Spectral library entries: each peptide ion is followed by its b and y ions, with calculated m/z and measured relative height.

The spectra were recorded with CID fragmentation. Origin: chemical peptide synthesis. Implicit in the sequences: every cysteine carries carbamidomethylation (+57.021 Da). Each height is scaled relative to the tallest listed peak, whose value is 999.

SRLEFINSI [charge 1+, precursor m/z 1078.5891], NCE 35
m/z 333.177 intensiteit 21 [y3]
m/z 357.224 intensiteit 107 [b3]
m/z 446.261 intensiteit 28 [y4]
m/z 486.267 intensiteit 999 [b4]
m/z 593.329 intensiteit 53 [y5]
m/z 633.336 intensiteit 379 [b5]
m/z 722.372 intensiteit 30 [y6]
m/z 746.420 intensiteit 336 [b6]
m/z 835.456 intensiteit 33 [y7]
m/z 860.462 intensiteit 782 [b7]
m/z 947.495 intensiteit 745 [b8]
m/z 991.557 intensiteit 108 [y8]

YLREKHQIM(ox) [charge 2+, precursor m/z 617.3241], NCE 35
m/z 277.155 intensiteit 6 [b2]
m/z 279.137 intensiteit 114 [y2]
m/z 401.200 intensiteit 3 [y6^2]
m/z 407.196 intensiteit 30 [y3]
m/z 414.230 intensiteit 4 [b6^2]
m/z 433.256 intensiteit 50 [b3]
m/z 478.259 intensiteit 97 [b7^2]
m/z 479.250 intensiteit 67 [y7^2]
m/z 534.801 intensiteit 999 [b8^2]
m/z 544.255 intensiteit 253 [y4]
m/z 562.298 intensiteit 68 [b4]
m/z 672.350 intensiteit 53 [y5]
m/z 690.393 intensiteit 397 [b5]
m/z 801.392 intensiteit 21 [y6]
m/z 827.452 intensiteit 118 [b6]
m/z 955.511 intensiteit 140 [b7]
m/z 957.493 intensiteit 33 [y7]
m/z 1068.595 intensiteit 30 [b8]
m/z 1070.578 intensiteit 4 [y8]

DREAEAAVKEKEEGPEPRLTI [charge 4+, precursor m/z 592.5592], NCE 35
m/z 201.093 intensiteit 8 [b3^2]
m/z 233.150 intensiteit 20 [y2]
m/z 272.135 intensiteit 24 [b2]
m/z 300.197 intensiteit 32 [y5^2]
m/z 301.132 intensiteit 14 [b5^2]
m/z 324.170 intensiteit 5 [b9^3]
m/z 336.651 intensiteit 25 [b6^2]
m/z 346.234 intensiteit 3 [y3]
m/z 367.184 intensiteit 21 [b10^3]
m/z 372.170 intensiteit 67 [b7^2]
m/z 401.178 intensiteit 29 [b3]
m/z 413.245 intensiteit 237 [y7^2]
m/z 421.704 intensiteit 12 [b8^2]
m/z 423.566 intensiteit 7 [y11^3]
m/z 441.756 intensiteit 62 [y8^2]
m/z 452.897 intensiteit 18 [b12^3]
m/z 466.581 intensiteit 5 [y12^3]
m/z 472.215 intensiteit 89 [b4]
m/z 485.751 intensiteit 36 [b9^2]
m/z 495.911 intensiteit 80 [b13^3]
m/z 502.335 intensiteit 28 [y4]
m/z 506.277 intensiteit 76 [y9^2]
m/z 509.279 intensiteit 94 [y13^3]
m/z 514.918 intensiteit 99 [b14^3]
m/z 542.302 intensiteit 196 [y14^3]
m/z 547.269 intensiteit 57 [b15^3]
m/z 550.273 intensiteit 79 [b10^2]
m/z 589.660 intensiteit 1 [y16^3]
m/z 590.283 intensiteit 1 [b16^3]
m/z 599.388 intensiteit 999 [y5]
m/z 601.258 intensiteit 455 [b5]
m/z 614.320 intensiteit 99 [b11^2]
m/z 622.634 intensiteit 13 [b17^3]
m/z 632.674 intensiteit 8 [y17^3]
m/z 634.846 intensiteit 47 [y11^2]
m/z 656.353 intensiteit 28 [y18^3]
m/z 672.295 intensiteit 283 [b6]
m/z 674.668 intensiteit 66 [b18^3]
m/z 678.841 intensiteit 46 [b12^2]
m/z 699.367 intensiteit 371 [y12^2]
m/z 712.362 intensiteit 120 [b19^3]
m/z 728.430 intensiteit 116 [y6]
m/z 743.332 intensiteit 734 [b7]
m/z 743.363 intensiteit 734 [b13^2]
m/z 751.401 intensiteit 26 [y20^3]
m/z 763.415 intensiteit 728 [y13^2]
m/z 771.873 intensiteit 376 [b14^2]
m/z 812.949 intensiteit 257 [y14^2]
m/z 820.400 intensiteit 8 [b15^2]
m/z 825.483 intensiteit 221 [y7]
m/z 842.400 intensiteit 320 [b8]
m/z 848.467 intensiteit 77 [y15^2]
m/z 882.504 intensiteit 189 [y8]
m/z 884.921 intensiteit 99 [b16^2]
m/z 933.447 intensiteit 3 [b17^2]
m/z 948.507 intensiteit 3 [y17^2]
m/z 970.495 intensiteit 31 [b9]
m/z 1011.498 intensiteit 33 [b18^2]
m/z 1011.547 intensiteit 33 [y9]
m/z 1048.547 intensiteit 2 [y19^2]
m/z 1099.538 intensiteit 10 [b10]
m/z 1118.564 intensiteit 1 [b20^2]
m/z 1126.598 intensiteit 1 [y20^2]
m/z 1140.589 intensiteit 19 [y10]
m/z 1227.633 intensiteit 1 [b11]
m/z 1268.684 intensiteit 5 [y11]
m/z 1356.675 intensiteit 1 [b12]
m/z 1397.727 intensiteit 3 [y12]
m/z 1542.740 intensiteit 1 [b14]

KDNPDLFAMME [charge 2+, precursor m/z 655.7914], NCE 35
m/z 244.129 intensiteit 9 [b2]
m/z 279.101 intensiteit 363 [y2]
m/z 342.172 intensiteit 4 [b6^2]
m/z 358.172 intensiteit 51 [b3]
m/z 410.141 intensiteit 135 [y3]
m/z 415.706 intensiteit 6 [b7^2]
m/z 451.224 intensiteit 31 [b8^2]
m/z 455.225 intensiteit 9 [b4]
m/z 481.179 intensiteit 300 [y4]
m/z 516.745 intensiteit 202 [b9^2]
m/z 570.252 intensiteit 67 [b5]
m/z 582.265 intensiteit 999 [b10^2]
m/z 628.247 intensiteit 320 [y5]
m/z 683.336 intensiteit 357 [b6]
m/z 741.331 intensiteit 47 [y6]
m/z 830.404 intensiteit 610 [b7]
m/z 856.358 intensiteit 13 [y7]
m/z 901.441 intensiteit 346 [b8]
m/z 953.411 intensiteit 85 [y8]
m/z 1032.482 intensiteit 739 [b9]
m/z 1067.454 intensiteit 19 [y9]
m/z 1163.522 intensiteit 246 [b10]
m/z 1182.481 intensiteit 3 [y10]

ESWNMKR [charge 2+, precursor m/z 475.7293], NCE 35
m/z 175.119 intensiteit 305 [y1]
m/z 217.082 intensiteit 54 [b2]
m/z 274.652 intensiteit 81 [y4^2]
m/z 303.214 intensiteit 337 [y2]
m/z 367.692 intensiteit 917 [y5^2]
m/z 388.673 intensiteit 2 [b6^2]
m/z 403.161 intensiteit 147 [b3]
m/z 411.208 intensiteit 999 [y6^2]
m/z 434.254 intensiteit 331 [y3]
m/z 517.204 intensiteit 34 [b4]
m/z 548.297 intensiteit 467 [y4]
m/z 648.245 intensiteit 67 [b5]
m/z 734.377 intensiteit 263 [y5]
m/z 776.340 intensiteit 85 [b6]
m/z 821.409 intensiteit 24 [y6]

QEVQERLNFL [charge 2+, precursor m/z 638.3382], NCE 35
m/z 258.108 intensiteit 154 [b2]
m/z 279.170 intensiteit 385 [y2]
m/z 357.177 intensiteit 169 [b3]
m/z 385.693 intensiteit 15 [b6^2]
m/z 393.213 intensiteit 76 [y3]
m/z 396.224 intensiteit 6 [y6^2]
m/z 442.235 intensiteit 51 [b7^2]
m/z 460.253 intensiteit 95 [y7^2]
m/z 485.235 intensiteit 55 [b4]
m/z 499.257 intensiteit 163 [b8^2]
m/z 506.297 intensiteit 87 [y4]
m/z 509.788 intensiteit 70 [y8^2]
m/z 572.791 intensiteit 999 [b9^2]
m/z 574.309 intensiteit 14 [y9^2]
m/z 614.278 intensiteit 60 [b5]
m/z 662.398 intensiteit 259 [y5]
m/z 770.379 intensiteit 92 [b6]
m/z 791.441 intensiteit 296 [y6]
m/z 883.463 intensiteit 183 [b7]
m/z 919.500 intensiteit 286 [y7]
m/z 997.506 intensiteit 265 [b8]
m/z 1018.568 intensiteit 290 [y8]
m/z 1144.575 intensiteit 10 [b9]
m/z 1147.611 intensiteit 14 [y9]

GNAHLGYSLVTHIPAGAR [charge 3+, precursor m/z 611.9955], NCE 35
m/z 172.072 intensiteit 1 [b2]
m/z 175.119 intensiteit 3 [y1]
m/z 236.137 intensiteit 6 [y5^2]
m/z 243.109 intensiteit 5 [b3]
m/z 246.156 intensiteit 1 [y2]
m/z 303.178 intensiteit 6 [y3]
m/z 357.172 intensiteit 1 [b7^2]
m/z 361.209 intensiteit 66 [y7^2]
m/z 374.215 intensiteit 11 [y4]
m/z 380.168 intensiteit 55 [b4]
m/z 411.733 intensiteit 88 [y8^2]
m/z 457.230 intensiteit 12 [b9^2]
m/z 461.267 intensiteit 39 [y9^2]
m/z 471.267 intensiteit 999 [y5]
m/z 493.252 intensiteit 172 [b5]
m/z 517.809 intensiteit 21 [y10^2]
m/z 550.273 intensiteit 22 [b6]
m/z 557.288 intensiteit 20 [b11^2]
m/z 561.325 intensiteit 57 [y11^2]
m/z 584.352 intensiteit 218 [y6]
m/z 625.817 intensiteit 370 [b12^2]
m/z 642.857 intensiteit 42 [y12^2]
m/z 671.367 intensiteit 558 [y13^2]
m/z 682.359 intensiteit 604 [b13^2]
m/z 713.337 intensiteit 24 [b7]
m/z 721.410 intensiteit 147 [y7]
m/z 727.909 intensiteit 339 [y14^2]
m/z 766.404 intensiteit 6 [b15^2]
m/z 796.439 intensiteit 150 [y15^2]
m/z 800.369 intensiteit 14 [b8]
m/z 822.458 intensiteit 147 [y8]
m/z 830.434 intensiteit 17 [b17^2]
m/z 831.957 intensiteit 27 [y16^2]
m/z 913.453 intensiteit 52 [b9]
m/z 921.526 intensiteit 19 [y9]
m/z 1012.521 intensiteit 81 [b10]
m/z 1034.611 intensiteit 2 [y10]
m/z 1113.569 intensiteit 59 [b11]
m/z 1121.643 intensiteit 4 [y11]
m/z 1250.628 intensiteit 6 [b12]
m/z 1284.706 intensiteit 1 [y12]
m/z 1341.727 intensiteit 1 [y13]
m/z 1363.712 intensiteit 2 [b13]